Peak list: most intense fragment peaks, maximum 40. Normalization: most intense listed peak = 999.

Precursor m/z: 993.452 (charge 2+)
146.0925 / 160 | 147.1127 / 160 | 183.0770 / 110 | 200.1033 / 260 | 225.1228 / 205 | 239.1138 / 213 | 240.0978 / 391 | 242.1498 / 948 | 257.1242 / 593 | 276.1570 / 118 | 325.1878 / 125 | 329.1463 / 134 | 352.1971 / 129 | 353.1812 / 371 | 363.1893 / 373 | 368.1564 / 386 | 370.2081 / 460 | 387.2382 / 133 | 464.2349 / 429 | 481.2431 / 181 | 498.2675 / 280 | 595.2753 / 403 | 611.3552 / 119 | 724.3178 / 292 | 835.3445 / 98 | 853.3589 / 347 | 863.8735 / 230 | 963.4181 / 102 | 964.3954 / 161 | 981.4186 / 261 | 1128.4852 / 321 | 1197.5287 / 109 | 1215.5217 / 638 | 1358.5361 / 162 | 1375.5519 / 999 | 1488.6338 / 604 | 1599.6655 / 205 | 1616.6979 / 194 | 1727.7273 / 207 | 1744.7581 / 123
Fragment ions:
- 147.1127: y1
- 225.1228: b2-NH3
- 242.1498: b2
- 257.1242: int(QQ)
- 276.1570: y2
- 352.1971: b3-H2O
- 353.1812: b3-NH3
- 363.1893: y3
- 370.2081: b3
- 464.2349: y4
- 481.2431: b4-NH3
- 498.2675: b4
- 595.2753: y5
- 611.3552: b5
- 724.3178: y6
- 835.3445: y7-H2O
- 853.3589: y7
- 863.8735: y14-H2O^2
- 963.4181: y8-H2O
- 964.3954: y8-NH3
- 981.4186: y8
- 1128.4852: y9
- 1215.5217: y10
- 1358.5361: y11-NH3
- 1375.5519: y11
- 1488.6338: y12
- 1599.6655: y13-NH3
- 1616.6979: y13
- 1727.7273: y14-NH3
- 1744.7581: y14
Peptide: LQQQLC[Carbamidomethyl]SFQEEMTSEK
ID confidence: 99%
Modified residues: carbamidomethylation on C6
Chemical formula: C82H132N22O31S2
Bonds covered: 14 of 15
Protein: Hyaluronan mediated motility receptor (Hmmr, Q00547)
Species: Mus musculus
Measured neutral mass: 1984.889 Da
Residues whose order the peaks leave open: L1-Q2

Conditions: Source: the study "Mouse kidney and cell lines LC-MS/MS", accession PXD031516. Sample from Mus musculus. Sample conditions: genotype: wild type. Peptides were produced with trypsin as the protease. Which fragmentation method? HCD.